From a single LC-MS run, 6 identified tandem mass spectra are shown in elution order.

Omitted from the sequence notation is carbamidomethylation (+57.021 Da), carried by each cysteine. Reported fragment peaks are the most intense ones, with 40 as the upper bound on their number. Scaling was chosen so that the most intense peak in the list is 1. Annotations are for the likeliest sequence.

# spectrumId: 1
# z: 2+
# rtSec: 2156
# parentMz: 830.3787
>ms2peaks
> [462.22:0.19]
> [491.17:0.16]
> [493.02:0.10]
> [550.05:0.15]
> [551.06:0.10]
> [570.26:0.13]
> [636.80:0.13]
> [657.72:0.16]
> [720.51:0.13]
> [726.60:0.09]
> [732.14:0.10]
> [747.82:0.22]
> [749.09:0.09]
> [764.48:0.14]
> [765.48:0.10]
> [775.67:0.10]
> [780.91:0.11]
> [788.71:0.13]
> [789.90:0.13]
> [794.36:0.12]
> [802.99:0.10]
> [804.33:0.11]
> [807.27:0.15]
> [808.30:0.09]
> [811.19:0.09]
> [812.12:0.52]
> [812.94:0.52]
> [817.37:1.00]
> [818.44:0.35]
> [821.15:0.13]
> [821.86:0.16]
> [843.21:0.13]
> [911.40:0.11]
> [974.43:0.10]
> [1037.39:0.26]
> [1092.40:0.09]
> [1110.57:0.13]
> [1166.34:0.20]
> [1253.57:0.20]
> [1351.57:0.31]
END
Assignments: 817.37 y8, 1037.39 y10 +GY, 1166.34 y11 +E, 1253.57 y12 +S, 843.21 b8, 720.51 y7 or y14++, 821.15 prec-H2O++, 818.44 y8 isotope
Peptide call: GYGESEGYPSQSGITK (fairly high)
Modified residues: none
Calculated monoisotopic mass: 1658.7424 Da

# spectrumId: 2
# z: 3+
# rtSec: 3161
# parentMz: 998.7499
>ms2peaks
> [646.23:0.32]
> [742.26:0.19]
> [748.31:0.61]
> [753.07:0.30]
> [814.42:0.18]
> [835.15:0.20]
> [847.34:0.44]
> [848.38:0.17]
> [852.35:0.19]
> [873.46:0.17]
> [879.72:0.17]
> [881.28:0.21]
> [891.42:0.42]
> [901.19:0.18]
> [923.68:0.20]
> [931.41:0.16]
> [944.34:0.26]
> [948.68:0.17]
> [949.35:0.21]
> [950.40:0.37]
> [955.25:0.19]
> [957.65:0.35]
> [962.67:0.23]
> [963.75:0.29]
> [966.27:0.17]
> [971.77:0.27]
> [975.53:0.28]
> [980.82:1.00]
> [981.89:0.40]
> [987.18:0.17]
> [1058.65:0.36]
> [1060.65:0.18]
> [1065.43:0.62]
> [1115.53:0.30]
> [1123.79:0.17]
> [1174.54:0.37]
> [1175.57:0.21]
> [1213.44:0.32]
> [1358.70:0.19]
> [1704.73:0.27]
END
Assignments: 748.31 y8, 847.34 y9 +V, 975.53 y11 +GA, 646.23 y15++, 753.07 y18++ +GGV, 891.42 y21++ +GGY, 955.25 y22++ +Q, 1065.43 y24++ +GY, 1213.44 b11, 852.35 b17++, 881.28 b18++ +G, 1123.79 b24++, 1174.54 b25++ +T, 848.38 y9 isotope
Peptide call: DFGSENTNGYQGGYGGVGSGDGAVTGGGDGER (fairly high)
Modified residues: none
Calculated monoisotopic mass: 2993.2296 Da

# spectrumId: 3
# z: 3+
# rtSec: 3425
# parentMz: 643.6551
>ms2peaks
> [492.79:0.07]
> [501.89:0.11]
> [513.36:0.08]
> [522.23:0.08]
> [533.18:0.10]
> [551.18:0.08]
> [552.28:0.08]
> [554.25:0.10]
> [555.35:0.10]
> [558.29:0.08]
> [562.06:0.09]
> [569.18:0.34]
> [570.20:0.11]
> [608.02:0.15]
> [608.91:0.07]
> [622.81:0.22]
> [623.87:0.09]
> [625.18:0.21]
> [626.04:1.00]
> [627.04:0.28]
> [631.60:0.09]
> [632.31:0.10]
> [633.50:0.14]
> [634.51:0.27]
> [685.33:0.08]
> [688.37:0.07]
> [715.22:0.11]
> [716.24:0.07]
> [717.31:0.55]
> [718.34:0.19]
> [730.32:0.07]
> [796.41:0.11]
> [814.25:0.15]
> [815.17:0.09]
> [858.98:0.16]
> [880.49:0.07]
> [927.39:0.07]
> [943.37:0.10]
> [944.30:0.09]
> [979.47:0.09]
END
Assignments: 554.25 y4, 685.33 y5 +M, 814.25 y6 +E, 927.39 y7 +L, 522.23 b5, 501.89 b10++, 558.29 b11++ +L, 622.81 b12++ +E, 688.37 b13++ +M, 492.79 b10-H2O++, 815.17 y6 isotope
Peptide call: EHAIANGPIVLEMDTYR (high)
Modified residues: none
Calculated monoisotopic mass: 1927.9462 Da

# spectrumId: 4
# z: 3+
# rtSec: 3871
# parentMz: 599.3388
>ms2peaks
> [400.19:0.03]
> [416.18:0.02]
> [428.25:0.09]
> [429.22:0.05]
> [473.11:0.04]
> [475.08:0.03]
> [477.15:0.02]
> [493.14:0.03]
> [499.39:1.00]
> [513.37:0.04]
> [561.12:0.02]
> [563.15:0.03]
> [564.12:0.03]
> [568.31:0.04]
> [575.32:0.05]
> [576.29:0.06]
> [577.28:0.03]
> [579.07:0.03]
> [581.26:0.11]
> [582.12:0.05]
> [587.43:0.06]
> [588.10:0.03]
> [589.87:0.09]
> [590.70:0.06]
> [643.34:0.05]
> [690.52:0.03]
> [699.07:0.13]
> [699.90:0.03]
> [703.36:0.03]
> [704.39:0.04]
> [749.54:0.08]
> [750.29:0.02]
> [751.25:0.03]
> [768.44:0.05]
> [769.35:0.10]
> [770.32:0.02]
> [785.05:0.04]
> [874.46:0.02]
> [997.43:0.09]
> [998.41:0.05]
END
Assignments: 416.18 y3 +QLR, 643.34 y5 +NL, 699.07 y14++, 749.54 y15++ +T, 785.05 y16++ +A, 400.19 b5
Peptide call: GGLATPVGGGVSSLNLQLR (fairly high)
Modified residues: none
Calculated monoisotopic mass: 1794.9952 Da

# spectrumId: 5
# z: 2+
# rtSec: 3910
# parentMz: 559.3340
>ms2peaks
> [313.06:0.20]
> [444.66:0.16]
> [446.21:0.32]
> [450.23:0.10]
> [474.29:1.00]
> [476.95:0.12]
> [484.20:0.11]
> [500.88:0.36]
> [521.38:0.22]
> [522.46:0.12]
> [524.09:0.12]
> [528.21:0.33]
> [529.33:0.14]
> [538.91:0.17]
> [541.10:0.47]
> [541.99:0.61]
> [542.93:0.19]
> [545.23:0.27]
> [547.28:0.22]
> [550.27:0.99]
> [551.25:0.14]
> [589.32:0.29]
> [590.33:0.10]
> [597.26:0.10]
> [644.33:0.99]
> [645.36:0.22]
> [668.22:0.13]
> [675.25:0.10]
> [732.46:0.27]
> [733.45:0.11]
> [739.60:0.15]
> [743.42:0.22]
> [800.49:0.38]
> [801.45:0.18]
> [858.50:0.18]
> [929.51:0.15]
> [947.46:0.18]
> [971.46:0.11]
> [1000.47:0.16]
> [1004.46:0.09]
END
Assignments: 545.23 y5, 644.33 y6 +V, 743.42 y7 +V, 800.49 y8 +G, 947.46 y9 +F, 1004.46 y10 +G, 858.50 b9, 971.46 b10 +I, 929.51 y9-H2O, 474.29 b5 or y9++, 550.27 prec-H2O++, 645.36 y6 isotope, 801.45 y8 isotope
Peptide call: LGFGVVDAVIK (high)
Modified residues: none
Calculated monoisotopic mass: 1116.6543 Da

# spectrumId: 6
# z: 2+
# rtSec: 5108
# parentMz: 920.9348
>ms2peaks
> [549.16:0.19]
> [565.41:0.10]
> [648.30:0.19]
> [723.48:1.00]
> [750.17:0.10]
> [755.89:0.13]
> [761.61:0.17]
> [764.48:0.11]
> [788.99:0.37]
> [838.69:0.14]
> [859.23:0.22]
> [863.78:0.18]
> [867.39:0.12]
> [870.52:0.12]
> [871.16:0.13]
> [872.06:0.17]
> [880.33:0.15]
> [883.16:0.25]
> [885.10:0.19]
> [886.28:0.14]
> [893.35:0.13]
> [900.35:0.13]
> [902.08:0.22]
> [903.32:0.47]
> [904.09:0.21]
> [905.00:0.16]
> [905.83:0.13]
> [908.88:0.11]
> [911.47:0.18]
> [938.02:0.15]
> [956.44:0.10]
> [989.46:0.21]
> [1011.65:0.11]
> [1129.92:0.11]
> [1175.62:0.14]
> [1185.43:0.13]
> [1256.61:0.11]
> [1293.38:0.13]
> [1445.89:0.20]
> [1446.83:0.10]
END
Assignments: 549.16 y4, 648.30 y5 +V, 761.61 y6 +L, 989.46 y8 +EV, 1445.89 y12, 723.48 y12++, 788.99 y13++ +M, 870.52 y14++ +Y, 1175.62 b10-H2O, 1446.83 y12 isotope
Peptide call: TYMPEMVEVLVDCVR (high)
Modified residues: only the fixed ones
Calculated monoisotopic mass: 1839.8569 Da

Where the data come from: Proteins were proteolysed with trypsin. Note that fragmentation was by CID. MS2 resolution: low (0.5 m/z tolerance).